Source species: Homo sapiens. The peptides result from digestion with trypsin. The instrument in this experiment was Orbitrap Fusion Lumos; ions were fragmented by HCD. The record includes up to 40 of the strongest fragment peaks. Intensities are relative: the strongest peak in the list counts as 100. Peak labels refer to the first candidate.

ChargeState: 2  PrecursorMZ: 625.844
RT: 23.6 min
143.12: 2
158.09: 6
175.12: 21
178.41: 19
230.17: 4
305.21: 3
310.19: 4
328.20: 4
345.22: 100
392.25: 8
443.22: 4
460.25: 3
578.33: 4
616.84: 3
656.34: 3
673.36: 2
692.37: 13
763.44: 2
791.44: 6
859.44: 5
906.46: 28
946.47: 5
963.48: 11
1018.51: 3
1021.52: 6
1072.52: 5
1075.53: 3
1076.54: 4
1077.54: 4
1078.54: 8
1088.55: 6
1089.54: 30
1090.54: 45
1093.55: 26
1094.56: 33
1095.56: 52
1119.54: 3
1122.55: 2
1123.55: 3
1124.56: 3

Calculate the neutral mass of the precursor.
Multiplying (m/z − 1.00728) by 2 gives a neutral mass of 1249.673 Da.

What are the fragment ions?
158.09: y1-17 | 175.12: y1 | 305.21: cleaved tag | 328.20: y3-17 | 345.22: y3 | 392.25: b1 | 443.22: y4-17 | 460.25: y4 | 578.33: b2 | 616.84: parent-18(2+) | 656.34: y6-17 | 673.36: y6 | 692.37: b3 | 763.44: a4 | 791.44: b4 | 859.44: y7 | 906.46: b5 | 963.48: b6

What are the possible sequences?
[TMTpro]-SWNVDGLR (0.99)

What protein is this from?
DNA repair nuclease/redox regulator APEX1 (APEX1, P27695), residues 66 to 73.

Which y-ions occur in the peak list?
y1, y3, y4, y6 and y7.

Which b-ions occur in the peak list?
b1, b2, b3, b4, b5 and b6.